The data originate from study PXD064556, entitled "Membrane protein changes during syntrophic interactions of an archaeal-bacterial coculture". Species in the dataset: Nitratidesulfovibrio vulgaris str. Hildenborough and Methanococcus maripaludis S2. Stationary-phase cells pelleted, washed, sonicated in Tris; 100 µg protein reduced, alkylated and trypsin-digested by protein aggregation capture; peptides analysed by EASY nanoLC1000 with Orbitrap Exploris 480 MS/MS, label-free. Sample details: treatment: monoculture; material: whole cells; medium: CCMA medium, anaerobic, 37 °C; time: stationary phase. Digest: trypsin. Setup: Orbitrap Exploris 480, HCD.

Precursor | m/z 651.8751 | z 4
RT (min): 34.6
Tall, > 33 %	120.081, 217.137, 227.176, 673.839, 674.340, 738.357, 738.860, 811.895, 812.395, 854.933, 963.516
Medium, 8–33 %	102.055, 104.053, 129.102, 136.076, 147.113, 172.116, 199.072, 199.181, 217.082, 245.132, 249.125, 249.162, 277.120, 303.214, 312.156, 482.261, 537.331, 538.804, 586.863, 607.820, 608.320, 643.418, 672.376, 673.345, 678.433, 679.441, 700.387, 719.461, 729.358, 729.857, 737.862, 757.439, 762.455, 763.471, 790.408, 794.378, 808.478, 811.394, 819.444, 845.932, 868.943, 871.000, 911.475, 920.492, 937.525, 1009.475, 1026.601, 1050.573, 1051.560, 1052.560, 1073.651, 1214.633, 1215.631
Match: KEMLGLFNSADLIVGPTVPKLPHK
Certainty: strong
Mods: none | Chemical formula: C120H198N30O32S | Calculated mass: 2603.4509 Da | Bonds covered: 6 of 23 | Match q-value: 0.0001 | Protein match: Glutamyl-tRNA(Gln) amidotransferase subunit A (gatA, Q6LX43) | Position in protein: 343-366 | Organism: Methanococcus maripaludis | Precursor neutral mass: 2603.471 Da
Interpreted peaks: 147.113 y(1), 719.461 y(6), 1073.651 y(10), 537.331 y(10)++, 586.863 y(11)++, 672.376 b(6), 819.444 b(7), 129.102 y(1)-H2O, 102.055 immonium E, 104.053 immonium M, 120.081 immonium F